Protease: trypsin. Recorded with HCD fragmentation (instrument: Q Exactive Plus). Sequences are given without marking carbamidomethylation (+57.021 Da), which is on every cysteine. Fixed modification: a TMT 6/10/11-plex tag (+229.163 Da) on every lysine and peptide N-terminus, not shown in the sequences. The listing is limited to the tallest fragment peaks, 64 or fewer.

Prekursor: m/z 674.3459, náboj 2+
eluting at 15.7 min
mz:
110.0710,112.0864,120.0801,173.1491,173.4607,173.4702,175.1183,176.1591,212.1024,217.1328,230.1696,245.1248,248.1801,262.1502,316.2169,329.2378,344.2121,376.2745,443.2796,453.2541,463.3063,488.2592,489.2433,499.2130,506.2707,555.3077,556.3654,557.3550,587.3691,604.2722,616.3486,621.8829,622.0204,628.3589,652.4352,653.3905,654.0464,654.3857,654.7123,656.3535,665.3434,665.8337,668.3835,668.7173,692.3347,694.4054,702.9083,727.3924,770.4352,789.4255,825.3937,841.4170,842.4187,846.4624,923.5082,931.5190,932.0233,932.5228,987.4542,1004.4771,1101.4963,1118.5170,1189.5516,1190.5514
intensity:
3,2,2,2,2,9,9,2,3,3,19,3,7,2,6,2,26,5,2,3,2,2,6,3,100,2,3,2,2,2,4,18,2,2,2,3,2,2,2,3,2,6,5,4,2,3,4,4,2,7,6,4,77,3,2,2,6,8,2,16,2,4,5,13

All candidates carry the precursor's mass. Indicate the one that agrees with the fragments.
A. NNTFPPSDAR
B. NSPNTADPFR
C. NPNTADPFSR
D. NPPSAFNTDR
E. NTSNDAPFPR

Choice C, NPNTADPFSR. Ion matches (b and y): 3 for A, 3 for B, 10 for C, 3 for D and 3 for E.

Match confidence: confident
Assigned peaks:
imm R-NH3	112.0864
imm F	120.0801
y1	175.1183
int PN	212.1024
tag ion	230.1696
y2-NH3	245.1248
y2	262.1502
a1	316.2169
b1	344.2121
y4-H2O	488.2592
y4-NH3	489.2433
int PNTAD	499.2130
y4	506.2707
b3	555.3077
y5-NH3	604.2722
a4	628.3589
b4	656.3535
precursor-H2O^2	665.3434
precursor-NH3^2	665.8337
y6	692.3347
b5	727.3924
b6-NH3	825.3937
b6	842.4187
y9-NH3	987.4542
y9	1004.4771